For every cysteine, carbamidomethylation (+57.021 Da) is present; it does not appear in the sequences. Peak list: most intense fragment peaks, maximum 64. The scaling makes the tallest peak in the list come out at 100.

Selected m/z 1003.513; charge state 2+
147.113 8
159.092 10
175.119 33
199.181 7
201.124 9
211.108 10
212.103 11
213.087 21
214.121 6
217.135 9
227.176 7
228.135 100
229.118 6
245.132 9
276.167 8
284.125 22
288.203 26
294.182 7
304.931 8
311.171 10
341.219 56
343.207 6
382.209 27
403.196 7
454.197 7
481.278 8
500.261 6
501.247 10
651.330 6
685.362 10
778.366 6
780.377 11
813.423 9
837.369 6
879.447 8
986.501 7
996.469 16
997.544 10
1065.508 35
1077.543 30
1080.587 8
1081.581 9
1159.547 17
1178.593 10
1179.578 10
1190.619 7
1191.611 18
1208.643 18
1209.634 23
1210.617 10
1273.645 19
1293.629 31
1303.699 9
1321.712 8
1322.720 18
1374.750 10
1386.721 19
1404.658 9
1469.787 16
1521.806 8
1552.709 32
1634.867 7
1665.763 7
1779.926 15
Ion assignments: 147.113 [y1], 294.182 [y2], 651.330 [y5], 780.377 [y6], 879.447 [y7], 1065.508 [y9], 1178.593 [y10], 1293.629 [y11], 1552.709 [y13], 228.135 [b2], 341.219 [b3], 1404.658 [y12-NH3], 211.108 [b2-NH3], 1208.643 [b11-H2O]
What it could be:
1) VQLIMQDLGEVEDEIFK	99%
Mods: none; Elemental formula: C89H144N20O30S; Monoisotopic mass: 2005.0078 Da; Backbone bonds with an ion: 11 of 16; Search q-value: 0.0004; Measured neutral mass: 2005.011 Da

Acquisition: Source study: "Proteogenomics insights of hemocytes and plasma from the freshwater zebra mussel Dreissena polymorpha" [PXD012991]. The analysed material came from Dreissena polymorpha. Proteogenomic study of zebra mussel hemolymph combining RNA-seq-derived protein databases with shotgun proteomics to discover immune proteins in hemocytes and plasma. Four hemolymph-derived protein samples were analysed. The digestion used trypsin. Mass spectrometer used: Q Exactive.